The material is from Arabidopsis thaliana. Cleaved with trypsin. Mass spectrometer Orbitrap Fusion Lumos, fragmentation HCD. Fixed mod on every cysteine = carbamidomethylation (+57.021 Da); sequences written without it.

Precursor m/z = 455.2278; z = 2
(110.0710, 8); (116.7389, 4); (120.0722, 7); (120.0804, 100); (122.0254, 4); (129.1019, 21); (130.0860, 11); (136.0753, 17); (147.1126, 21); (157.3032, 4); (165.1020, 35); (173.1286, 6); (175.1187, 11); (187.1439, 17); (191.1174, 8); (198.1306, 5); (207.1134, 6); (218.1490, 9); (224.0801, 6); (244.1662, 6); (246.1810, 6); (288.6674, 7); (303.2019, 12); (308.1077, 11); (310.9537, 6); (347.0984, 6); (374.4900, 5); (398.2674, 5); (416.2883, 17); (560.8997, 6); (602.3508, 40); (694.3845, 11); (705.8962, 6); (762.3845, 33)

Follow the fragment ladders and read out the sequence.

The precursor, m/z 455.2278 with charge state 2+, has neutral mass 908.441 Da.

y ladder from the C-terminus, baseline water + proton = 19.018:
y1 147.1126: +128.0948 = K
y2 246.1810: +99.0684 = V
y3 303.2019: +57.0209 = G
y4 416.2883: +113.0864 = L/I
y? 602.3508: +186.0625 = a gap, perhaps W, or A + D, or E + G
y? 762.3845: +160.0337 = C(+57.02)
The last y ion falls 147.06 short of MH+, which corresponds to F

Together the steps give FC[gap 186.0625]LGVK, with each open stretch written as its mass. I and L are not distinguished.

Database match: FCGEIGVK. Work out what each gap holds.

- GE: calculated 186.064, observed 186.0625
Total: 908.443 Da calculated, 908.441 Da from the precursor.

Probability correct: 99%
Marked peaks:
- 120.08: imm F
- 129.10: y1-H2O+
- 130.09: y1-NH3+
- 147.11: y1+
- 246.18: y2+
- 303.20: y3+
- 308.11: b2+
- 416.29: y4+
- 602.35: y6+
- 762.38: y7+